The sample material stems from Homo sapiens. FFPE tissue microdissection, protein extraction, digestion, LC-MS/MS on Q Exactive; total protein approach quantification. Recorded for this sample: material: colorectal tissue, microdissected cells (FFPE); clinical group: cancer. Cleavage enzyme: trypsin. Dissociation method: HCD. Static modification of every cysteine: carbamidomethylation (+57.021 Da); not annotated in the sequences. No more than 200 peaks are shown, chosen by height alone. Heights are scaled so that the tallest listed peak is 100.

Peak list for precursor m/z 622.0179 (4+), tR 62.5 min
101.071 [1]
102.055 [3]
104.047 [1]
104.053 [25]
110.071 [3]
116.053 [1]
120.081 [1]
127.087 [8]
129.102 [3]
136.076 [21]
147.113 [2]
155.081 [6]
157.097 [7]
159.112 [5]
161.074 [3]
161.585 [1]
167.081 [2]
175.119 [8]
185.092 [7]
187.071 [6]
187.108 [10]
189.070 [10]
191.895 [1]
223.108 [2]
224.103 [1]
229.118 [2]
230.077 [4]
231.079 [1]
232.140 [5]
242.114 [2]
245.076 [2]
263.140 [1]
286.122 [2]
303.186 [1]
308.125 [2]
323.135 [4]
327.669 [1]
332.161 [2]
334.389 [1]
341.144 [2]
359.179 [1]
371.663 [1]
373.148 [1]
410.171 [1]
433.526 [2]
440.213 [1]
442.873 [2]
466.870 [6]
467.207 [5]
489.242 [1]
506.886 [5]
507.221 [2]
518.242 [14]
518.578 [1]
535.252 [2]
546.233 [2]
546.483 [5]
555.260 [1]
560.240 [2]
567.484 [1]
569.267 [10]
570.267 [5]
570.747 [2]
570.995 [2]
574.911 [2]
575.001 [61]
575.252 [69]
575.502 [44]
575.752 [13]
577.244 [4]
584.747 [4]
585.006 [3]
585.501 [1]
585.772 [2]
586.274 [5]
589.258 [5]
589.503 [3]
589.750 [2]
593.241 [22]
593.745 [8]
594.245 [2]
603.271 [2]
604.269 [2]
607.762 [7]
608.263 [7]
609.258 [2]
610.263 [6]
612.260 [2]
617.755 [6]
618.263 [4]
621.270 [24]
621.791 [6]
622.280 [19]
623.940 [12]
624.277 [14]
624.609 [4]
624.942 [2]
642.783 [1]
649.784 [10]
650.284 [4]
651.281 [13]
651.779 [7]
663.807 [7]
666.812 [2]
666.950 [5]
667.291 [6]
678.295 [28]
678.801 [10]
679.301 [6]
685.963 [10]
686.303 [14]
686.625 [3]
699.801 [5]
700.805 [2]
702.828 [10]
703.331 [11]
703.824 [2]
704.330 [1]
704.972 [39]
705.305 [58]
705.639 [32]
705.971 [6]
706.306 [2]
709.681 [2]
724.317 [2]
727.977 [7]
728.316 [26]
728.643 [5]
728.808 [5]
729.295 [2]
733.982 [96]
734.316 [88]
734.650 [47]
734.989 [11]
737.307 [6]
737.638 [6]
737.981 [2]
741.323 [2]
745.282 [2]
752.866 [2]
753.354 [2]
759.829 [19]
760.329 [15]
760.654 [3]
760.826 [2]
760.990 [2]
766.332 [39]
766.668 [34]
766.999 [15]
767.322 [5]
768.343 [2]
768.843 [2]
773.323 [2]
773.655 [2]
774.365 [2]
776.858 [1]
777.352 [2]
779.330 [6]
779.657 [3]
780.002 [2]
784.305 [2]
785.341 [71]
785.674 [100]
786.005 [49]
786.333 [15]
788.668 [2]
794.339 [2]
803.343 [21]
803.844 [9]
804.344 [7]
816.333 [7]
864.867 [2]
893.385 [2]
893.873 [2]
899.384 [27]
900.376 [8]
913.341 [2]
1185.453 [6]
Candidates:
* MGPSGGEGMEPERRDSQDGSSYR (99%)
Chemical formula: C97H153N33O40S2 | Calculated monoisotopic mass: 2484.0394 Da | Backbone bonds with an ion: 12 of 22 | Protein: LIM and SH3 domain protein 1 (LASP1, Q14847) | Residues the ladder does not order: G8-E10, P11-E12, R13-D15, S16-D18, G19-Y22
Peak identities: 101.07 Imm-Q, 102.06 Imm-E, 104.05 Imm-M, 127.09 internal GP-28, 136.08 Imm-Y, 155.08 internal GP, 157.10 internal PS-28, 161.07 a_2, 167.08 internal PS-18, 175.12 y_1, 185.09 internal PS, 187.07 internal GE, 189.07 b_2, 224.10 internal GPS-18, 242.11 internal GPS, 286.12 b_3, 373.15 b_4, 442.87 y_11^3, 518.24 y_13^3, 518.58 y_13^3+i, 569.27 y_5, 570.27 y_5+i, 575.00 y_21^4, 575.25 y_21^4+i, 575.50 y_21^4+2i, 575.75 y_21^4+3i, 577.24 y_10-17^2, 589.26 y_22^4, 617.76 precursor-17^4, 623.94 y_16^3, 624.28 y_16^3+i, 624.61 y_16^3+2i, 624.94 y_16^3+3i, 663.81 y_11^2, 666.95 y_17^3, 667.29 y_17^3+i, 685.96 y_18^3, 686.30 y_18^3+i, 704.97 y_19^3, 705.31 y_19^3+i, 705.64 y_19^3+2i, 705.97 y_19^3+3i, 733.98 y_20^3, 734.32 y_20^3+i, 734.65 y_20^3+2i, 734.99 y_20^3+3i, 766.33 y_21^3, 766.67 y_21^3+i, 767.00 y_21^3+2i, 768.34 y_13-17^2, 768.84 y_13-17^2+i, 776.86 y_13^2, 785.34 y_22^3, 785.67 y_22^3+i, 786.01 y_22^3+2i, 786.33 y_22^3+3i, 794.34 y_7-18, 899.38 y_8